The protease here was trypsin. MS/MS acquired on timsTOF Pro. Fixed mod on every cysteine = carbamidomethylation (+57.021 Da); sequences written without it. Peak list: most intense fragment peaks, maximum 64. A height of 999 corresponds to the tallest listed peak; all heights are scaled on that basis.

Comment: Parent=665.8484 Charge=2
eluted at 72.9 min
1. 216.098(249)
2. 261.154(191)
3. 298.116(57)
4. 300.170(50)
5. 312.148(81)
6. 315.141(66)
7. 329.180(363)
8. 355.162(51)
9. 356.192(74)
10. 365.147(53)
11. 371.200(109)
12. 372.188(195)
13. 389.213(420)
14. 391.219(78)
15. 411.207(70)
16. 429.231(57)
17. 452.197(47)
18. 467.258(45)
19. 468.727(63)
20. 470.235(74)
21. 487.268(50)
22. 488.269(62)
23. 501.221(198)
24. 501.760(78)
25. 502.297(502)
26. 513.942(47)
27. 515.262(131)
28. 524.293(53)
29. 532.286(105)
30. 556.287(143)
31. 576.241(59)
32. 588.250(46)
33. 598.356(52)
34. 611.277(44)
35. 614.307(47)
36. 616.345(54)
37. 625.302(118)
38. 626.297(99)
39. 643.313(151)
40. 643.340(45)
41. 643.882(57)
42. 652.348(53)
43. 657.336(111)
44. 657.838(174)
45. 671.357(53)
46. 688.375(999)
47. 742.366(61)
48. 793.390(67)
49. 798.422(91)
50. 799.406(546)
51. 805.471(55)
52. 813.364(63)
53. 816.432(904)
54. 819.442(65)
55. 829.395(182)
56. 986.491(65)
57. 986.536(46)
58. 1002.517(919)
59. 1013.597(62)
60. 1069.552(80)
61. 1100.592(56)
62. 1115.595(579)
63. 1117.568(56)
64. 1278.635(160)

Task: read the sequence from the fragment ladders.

A precursor at m/z 665.8484 with charge 2+ means a neutral mass of 1329.682 Da.

The y ladder begins at 19.018 (water plus a proton) and is read from the C-terminus:
y2 261.154: +242.136 = tentatively E + L/I, or K + N, order unknown
y3 389.213: +128.059 = Q
y4 502.297: +113.084 = L/I
y5 688.375: +186.078 = W
y6 816.432: +128.057 = Q
y7 1002.517: +186.085 = W
y8 1115.595: +113.078 = L/I
Last y ion to MH+: 215.09 = tentatively N + T, or Q + S, order unknown

b ions, from the N-terminus, starting at a proton (1.007):
b2 216.098: +215.091 = tentatively N + T, or Q + S, order unknown
b3 329.180: +113.082 = L/I
b4 515.262: +186.082 = W
b5 643.313: +128.051 = Q
b6 829.395: +186.082 = W

Result: [gap 215.091]LWQWLQ[gap 242.136], incomplete where a mass is shown. Mass does not tell L from I, so L stands for either.

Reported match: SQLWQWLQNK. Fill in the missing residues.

215.091 Da is SQ, whose residues add up to 215.091.
242.136 Da is NK, whose residues add up to 242.138.
The peptide's calculated mass is 1329.683 Da.

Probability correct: 99%
Assignments: [(261.154, "y_2+"), (389.213, "y_3+"), (502.297, "y_4+"), (688.375, "y_5+"), (816.432, "y_6+"), (1002.517, "y_7+"), (501.760, "y_7++"), (1115.595, "y_8+"), (216.098, "b_2+"), (329.180, "b_3+"), (515.262, "b_4+"), (643.313, "b_5+"), (829.395, "b_6+"), (371.200, "y_3-H2O+"), (372.188, "y_3-NH3+"), (799.406, "y_6-NH3+"), (625.302, "b_5-H2O+"), (487.268, "a_4+"), (657.336, "prec-NH3++"), (300.170, "internal-LW"), (356.192, "internal-LQN"), (501.221, "internal-WQW"), (556.287, "internal-QLWQ"), (614.307, "internal-LWQW"), (657.838, "prec-NH3++ iso1")]